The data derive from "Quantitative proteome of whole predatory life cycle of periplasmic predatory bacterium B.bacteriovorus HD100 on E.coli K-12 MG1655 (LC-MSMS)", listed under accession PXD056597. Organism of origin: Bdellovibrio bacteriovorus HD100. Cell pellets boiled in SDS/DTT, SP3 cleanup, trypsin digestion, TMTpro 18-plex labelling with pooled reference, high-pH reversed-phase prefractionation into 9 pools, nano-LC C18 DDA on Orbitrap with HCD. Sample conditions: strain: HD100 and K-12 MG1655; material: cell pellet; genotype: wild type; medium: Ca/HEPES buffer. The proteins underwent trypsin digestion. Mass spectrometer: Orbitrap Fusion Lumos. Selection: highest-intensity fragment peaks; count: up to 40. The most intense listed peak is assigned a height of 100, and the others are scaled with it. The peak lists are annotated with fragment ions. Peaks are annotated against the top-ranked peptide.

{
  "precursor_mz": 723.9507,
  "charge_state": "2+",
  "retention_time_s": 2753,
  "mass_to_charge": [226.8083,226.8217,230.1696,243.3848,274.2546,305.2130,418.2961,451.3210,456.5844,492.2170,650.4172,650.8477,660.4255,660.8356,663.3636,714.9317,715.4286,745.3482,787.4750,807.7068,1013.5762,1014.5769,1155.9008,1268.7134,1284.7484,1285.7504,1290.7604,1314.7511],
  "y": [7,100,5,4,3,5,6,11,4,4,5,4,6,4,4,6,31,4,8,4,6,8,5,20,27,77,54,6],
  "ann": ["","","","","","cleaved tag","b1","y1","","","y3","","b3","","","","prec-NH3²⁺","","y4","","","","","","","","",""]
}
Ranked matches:
  (tmtpro)-LIEHAQK(tmtpro) (prob. 95%)
Modifications: a TMTpro tag on the N-terminus and a TMTpro tag on K7
Elemental formula: C53[13C]14H113N13[15N]4O17
Calculated mass: 1445.8851 Da
Precursor error: +1.2 ppm
Cleavages seen: 4 of 6
From protein: Methionine--tRNA ligase (metG, Q6MMA3)
Organism: Bdellovibrio bacteriovorus
Observed mass: 1445.887 Da